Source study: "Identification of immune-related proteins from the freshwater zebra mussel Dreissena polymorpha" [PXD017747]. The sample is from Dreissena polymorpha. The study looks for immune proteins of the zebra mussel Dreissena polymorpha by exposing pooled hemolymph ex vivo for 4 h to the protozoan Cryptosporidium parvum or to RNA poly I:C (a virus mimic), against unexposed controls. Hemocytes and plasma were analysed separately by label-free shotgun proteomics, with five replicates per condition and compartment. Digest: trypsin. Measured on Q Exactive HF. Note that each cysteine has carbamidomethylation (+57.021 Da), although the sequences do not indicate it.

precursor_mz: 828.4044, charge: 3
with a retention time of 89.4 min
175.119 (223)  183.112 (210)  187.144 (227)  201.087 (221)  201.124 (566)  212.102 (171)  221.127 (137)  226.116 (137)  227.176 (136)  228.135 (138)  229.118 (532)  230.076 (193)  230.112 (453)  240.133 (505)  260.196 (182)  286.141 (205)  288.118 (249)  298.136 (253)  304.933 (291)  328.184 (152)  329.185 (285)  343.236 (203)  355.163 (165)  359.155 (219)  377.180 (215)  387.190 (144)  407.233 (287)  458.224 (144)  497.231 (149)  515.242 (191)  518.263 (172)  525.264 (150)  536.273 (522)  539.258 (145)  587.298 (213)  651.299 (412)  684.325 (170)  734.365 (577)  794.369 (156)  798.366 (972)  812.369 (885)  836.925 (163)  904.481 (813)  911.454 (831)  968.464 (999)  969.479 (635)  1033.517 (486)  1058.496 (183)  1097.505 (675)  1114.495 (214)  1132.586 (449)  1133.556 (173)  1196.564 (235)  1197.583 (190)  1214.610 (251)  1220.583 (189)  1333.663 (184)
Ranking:
#1 VSAEAGPAEVFTQVEGIFDEM[Oxidation]LK [0.99]
Modified residues: oxidation on M21
Chemical formula: C110H171N25O38S
Calculated monoisotopic mass: 2482.1938 Da
Intensity explained: 71%
Cleavages seen: 14 of 22
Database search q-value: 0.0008
Protein match: adenylate kinase (DPMN_152544, A0A9D4FHM8)
Neutral mass: 2482.191 Da
Order not shown by the fragments: V1-E4, P7-E9, T12-Q13, G16-I17, L22-K23
Identified fragments: y(8) 968.464, y(6) 798.366, b(9) 812.369, b(10) 911.454, y(9) 1097.505, y(6)-CH4SO 734.365, internal EV-CO 201.124, internal EV 229.118, y(4) 536.273, b(3)-H2O 240.133, y(9)-CH4SO 1033.517, internal TQ 230.112, y(10)-CH4SO 1132.586, y(5) 651.299, y(3) 407.233, internal PAE 298.136, internal SAE 288.118, y(10) 1196.564, internal AE 201.087, internal SAEA 359.155, internal FTQ 377.180, y(5)-CH4SO 587.298, internal VEG 286.141, b(6) 515.242, b(11) 1058.496, y(2) 260.196, y(4)-H2O 518.263, internal TQ-H2O 212.102, internal EAGP 355.163, b(9)-H2O 794.369, b(6)-H2O 497.231, b(4) 387.190, b(5) 458.224, internal QV 228.135, internal AGP 226.116